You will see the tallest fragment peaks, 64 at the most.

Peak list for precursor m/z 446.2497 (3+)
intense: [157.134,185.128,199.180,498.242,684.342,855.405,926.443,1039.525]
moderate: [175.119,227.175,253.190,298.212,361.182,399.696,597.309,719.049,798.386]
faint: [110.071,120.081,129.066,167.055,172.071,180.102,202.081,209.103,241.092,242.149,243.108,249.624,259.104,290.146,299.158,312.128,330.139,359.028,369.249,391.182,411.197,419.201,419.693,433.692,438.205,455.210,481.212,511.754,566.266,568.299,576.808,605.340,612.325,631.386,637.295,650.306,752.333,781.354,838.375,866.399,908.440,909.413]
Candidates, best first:
  IALLAGNSVHADR 99%
PTMs: none | Elemental formula: C57H97N19O18 | Theoretical neutral mass: 1335.7259 Da | Error: +1.0 ppm | Explained intensity: 92% | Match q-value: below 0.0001 | Protein match: Exonuclease domain-containing protein (SMACR_04220, A0A8S8ZS79) | Residues: 115-127 | Organism: Sordaria macrospora | Measured neutral mass: 1335.727 Da
Fragment matches: 110.07 is H immonium; 129.07 is internal-AG; 157.13 is a2; 172.07 is internal-GN; 175.12 is y1; 185.13 is b2; 199.18 is internal-LL-CO; 202.08 is internal-NS; 209.10 is internal-HA; 227.18 is internal-LL; 241.09 is internal-GNS-H2O; 242.15 is internal-LAG; 243.11 is internal-AGN; 249.62 is y4++; 259.10 is internal-GNS; 290.15 is y2; 298.21 is b3; 299.16 is y5++; 330.14 is internal-AGNS; 361.18 is y3; 369.25 is internal-ALLA; 391.18 is y7-NH3++; 399.70 is y7++; 419.20 is y8-H2O++; 419.69 is y8-NH3++; 455.21 is y9-NH3++; 481.21 is y4-NH3; 498.24 is y4; 511.75 is y10-NH3++; 568.30 is y11-NH3++; 576.81 is y11++; 597.31 is y5; 612.33 is y12++; 684.34 is y6; 781.35 is y7-NH3; 798.39 is y7; 838.38 is y8-NH3; 855.41 is y8; 908.44 is y9-H2O; 909.41 is y9-NH3; 926.44 is y9; 1039.53 is y10

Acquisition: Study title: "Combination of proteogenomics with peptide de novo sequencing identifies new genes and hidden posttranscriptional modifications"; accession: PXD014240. The analysed material came from Sordaria macrospora. Sample details: strain: R19027 (wild type); genotype: wild type; genome: PRJNA391581; material: mycelium; time: 7 days; medium: BMM liquid medium; method: trypsin digestion, pH 8. Protease: trypsin.